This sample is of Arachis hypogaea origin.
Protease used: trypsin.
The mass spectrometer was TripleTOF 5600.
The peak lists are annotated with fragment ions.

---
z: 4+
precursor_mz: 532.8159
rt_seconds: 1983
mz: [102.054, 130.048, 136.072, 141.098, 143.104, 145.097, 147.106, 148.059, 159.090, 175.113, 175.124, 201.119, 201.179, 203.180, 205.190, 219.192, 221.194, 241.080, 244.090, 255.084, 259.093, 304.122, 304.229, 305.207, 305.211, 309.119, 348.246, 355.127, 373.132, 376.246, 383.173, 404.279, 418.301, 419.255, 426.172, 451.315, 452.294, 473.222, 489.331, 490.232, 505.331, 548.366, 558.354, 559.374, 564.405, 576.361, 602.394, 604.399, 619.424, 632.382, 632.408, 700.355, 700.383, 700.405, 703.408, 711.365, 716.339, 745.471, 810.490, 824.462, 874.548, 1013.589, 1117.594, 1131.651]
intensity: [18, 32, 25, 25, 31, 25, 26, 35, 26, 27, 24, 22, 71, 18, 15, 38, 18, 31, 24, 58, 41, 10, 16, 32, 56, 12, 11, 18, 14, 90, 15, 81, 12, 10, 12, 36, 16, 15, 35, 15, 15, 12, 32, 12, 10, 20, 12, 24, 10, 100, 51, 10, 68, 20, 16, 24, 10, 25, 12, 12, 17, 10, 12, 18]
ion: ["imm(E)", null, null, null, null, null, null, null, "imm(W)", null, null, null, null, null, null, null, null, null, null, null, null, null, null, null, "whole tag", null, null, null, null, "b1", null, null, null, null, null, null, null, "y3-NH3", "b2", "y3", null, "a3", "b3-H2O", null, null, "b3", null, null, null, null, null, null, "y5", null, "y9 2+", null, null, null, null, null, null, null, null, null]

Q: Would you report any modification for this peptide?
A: Yes; an iTRAQ 8-plex tag on the N-terminus and an iTRAQ 8-plex tag on K8.

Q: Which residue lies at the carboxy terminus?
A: Arginine, written R.

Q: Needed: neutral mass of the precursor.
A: By the relation M = (m/z − 1.00728) × 4, M is 2127.234 Da.

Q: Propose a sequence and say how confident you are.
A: [iTRAQ8plex]-AISFSSVK[iTRAQ8plex]PIWER (0.99)

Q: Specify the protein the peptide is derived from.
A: GST C-terminal domain-containing protein (Ahy_B04g070758, A0A444ZJ26), residues 67 to 79.

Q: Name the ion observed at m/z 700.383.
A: Ion y5 is the peak at m/z 700.383: the last 5 residues (PIWER), charge 1+.